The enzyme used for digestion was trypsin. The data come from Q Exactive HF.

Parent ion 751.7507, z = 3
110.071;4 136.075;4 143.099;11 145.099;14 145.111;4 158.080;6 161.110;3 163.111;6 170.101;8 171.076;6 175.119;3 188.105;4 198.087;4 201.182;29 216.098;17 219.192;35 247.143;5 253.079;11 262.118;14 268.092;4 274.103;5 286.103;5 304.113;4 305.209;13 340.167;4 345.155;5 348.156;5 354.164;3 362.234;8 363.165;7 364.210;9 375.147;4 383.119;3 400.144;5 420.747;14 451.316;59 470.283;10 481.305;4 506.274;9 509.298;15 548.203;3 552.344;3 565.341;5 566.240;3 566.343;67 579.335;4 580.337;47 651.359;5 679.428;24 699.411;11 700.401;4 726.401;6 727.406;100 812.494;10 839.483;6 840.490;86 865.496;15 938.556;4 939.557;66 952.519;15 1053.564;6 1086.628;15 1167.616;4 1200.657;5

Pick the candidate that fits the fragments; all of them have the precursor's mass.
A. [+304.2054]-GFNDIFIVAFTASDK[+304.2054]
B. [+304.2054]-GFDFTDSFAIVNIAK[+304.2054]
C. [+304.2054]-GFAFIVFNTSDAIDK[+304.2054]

Chosen: C ([+304.2054]-GFAFIVFNTSDAIDK[+304.2054]).

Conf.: secure, 99%
Explained peaks:
int(NT-H2O)	198.087
int(NT)	216.098
int(VF)	247.143
int(FN)	262.118
int(SDA)	274.103
int(TSD-H2O)	286.103
int(TSD)	304.113
cleaved tag	305.209
int(FNT-H2O)	345.155
b1	362.234
int(FNT)	363.165
int(TSDA)	375.147
y1	451.316
a2	481.305
b2	509.298
a3	552.344
y2	566.343
b3	580.337
y3	679.428
a4	699.411
b4	727.406
a5	812.494
b5	840.490
y5	865.496
b6	939.557
y6	952.519
y7	1053.564
b7	1086.628
y8	1167.616
b8	1200.657